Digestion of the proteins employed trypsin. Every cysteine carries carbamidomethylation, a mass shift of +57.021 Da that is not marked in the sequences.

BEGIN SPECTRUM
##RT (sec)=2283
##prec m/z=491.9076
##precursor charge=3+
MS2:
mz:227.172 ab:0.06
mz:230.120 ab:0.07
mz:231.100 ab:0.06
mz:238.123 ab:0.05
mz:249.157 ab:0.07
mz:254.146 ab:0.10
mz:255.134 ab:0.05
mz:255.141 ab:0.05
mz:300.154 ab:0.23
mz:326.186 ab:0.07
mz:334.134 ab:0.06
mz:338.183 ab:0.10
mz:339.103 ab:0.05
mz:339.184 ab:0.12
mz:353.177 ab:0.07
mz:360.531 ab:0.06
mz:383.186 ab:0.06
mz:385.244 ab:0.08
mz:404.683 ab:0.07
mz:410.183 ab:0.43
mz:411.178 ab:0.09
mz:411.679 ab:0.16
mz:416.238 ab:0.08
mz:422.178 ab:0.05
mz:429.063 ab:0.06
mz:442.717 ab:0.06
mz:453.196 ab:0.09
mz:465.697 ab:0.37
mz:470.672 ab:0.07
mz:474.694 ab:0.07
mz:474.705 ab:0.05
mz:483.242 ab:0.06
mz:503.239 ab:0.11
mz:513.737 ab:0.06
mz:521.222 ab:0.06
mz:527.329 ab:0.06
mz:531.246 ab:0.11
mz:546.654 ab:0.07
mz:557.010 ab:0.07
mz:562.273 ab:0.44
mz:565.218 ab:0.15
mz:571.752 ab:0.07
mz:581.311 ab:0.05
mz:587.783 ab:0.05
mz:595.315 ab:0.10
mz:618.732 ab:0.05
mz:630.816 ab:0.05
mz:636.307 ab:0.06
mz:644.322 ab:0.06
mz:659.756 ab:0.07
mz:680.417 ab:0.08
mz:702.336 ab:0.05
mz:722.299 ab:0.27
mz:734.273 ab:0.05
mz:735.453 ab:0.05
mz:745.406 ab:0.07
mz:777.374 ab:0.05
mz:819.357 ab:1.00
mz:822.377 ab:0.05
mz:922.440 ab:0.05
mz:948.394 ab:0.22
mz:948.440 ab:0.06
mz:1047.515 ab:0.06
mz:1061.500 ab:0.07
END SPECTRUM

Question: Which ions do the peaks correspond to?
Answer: 338.183: y2, 238.123: y3²⁺, 562.273: y4, 722.299: y5, 819.357: y6, 410.183: y6²⁺, 948.394: y7, 474.705: y7²⁺, 1061.500: y8, 531.246: y8²⁺, 587.783: y9²⁺, 644.322: y10²⁺, 300.154: b3, 465.697: y7-H2O²⁺

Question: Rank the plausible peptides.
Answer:
#1 ADLLLEPCSHYR (prob. 99%)

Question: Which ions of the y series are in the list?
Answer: y2, y3, y4, y5, y6, y7, y8, y9 and y10.

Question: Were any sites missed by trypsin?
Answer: No site was missed.

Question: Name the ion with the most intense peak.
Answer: Peak m/z 819.357 -> y6: the last 6 residues (PCSHYR), charge 1+.